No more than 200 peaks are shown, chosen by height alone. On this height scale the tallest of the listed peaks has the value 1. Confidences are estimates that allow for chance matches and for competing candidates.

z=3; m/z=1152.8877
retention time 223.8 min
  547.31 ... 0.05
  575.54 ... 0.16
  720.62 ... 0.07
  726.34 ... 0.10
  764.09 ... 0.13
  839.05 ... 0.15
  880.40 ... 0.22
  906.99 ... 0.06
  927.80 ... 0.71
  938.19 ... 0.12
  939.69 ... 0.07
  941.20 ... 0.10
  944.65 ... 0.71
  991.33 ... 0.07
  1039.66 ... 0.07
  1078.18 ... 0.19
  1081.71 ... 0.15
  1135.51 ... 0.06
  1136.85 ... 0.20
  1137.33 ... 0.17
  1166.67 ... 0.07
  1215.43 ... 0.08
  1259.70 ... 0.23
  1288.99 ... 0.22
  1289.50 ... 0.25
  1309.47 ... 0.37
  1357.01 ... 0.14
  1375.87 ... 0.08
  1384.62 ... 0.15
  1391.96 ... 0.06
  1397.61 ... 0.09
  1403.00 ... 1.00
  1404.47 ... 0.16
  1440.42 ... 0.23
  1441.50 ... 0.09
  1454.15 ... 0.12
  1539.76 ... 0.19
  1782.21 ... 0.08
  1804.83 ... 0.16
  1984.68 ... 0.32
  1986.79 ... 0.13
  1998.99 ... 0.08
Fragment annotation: {"726.34": "y5", "839.05": "y6 +I", "938.19": "y7 +V", "1166.67": "y9 +DI", "1440.42": "y12 +GGC[+57.0215]", "720.62": "y12^2+", "1539.76": "y13 +V", "1289.50": "y22^2+", "880.40": "b7", "1404.47": "b11", "1804.83": "b15", "1259.70": "b22^2+", "1309.47": "b23^2+ +V", "1136.85": "b20-18^2+", "1357.01": "b24-18^2+", "1441.50": "y12 13C"}
Interpretation: YANWPTFPQLWVDGELVGGC[+57.0215]DIVIEMYQR (probable, 90%)
PTMs: carbamidomethylation on C20
Elemental formula: C159H230N38O45S2
Monoisotopic mass: 3455.6319 Da
Mass error: +2.7 ppm
Intensity explained: 35%
Protein: Glutaredoxin 4 (grxD, P0AC71)
Taxon: Escherichia coli
Observed mass: 3455.641 Da

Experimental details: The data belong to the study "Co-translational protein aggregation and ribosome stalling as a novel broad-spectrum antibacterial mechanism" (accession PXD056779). This one is from Escherichia coli. Sample conditions: material: cells. The peptides come from proteins digested with trypsin. Run on LTQ Orbitrap Elite. Expect fragment mass errors of up to 0.5 m/z.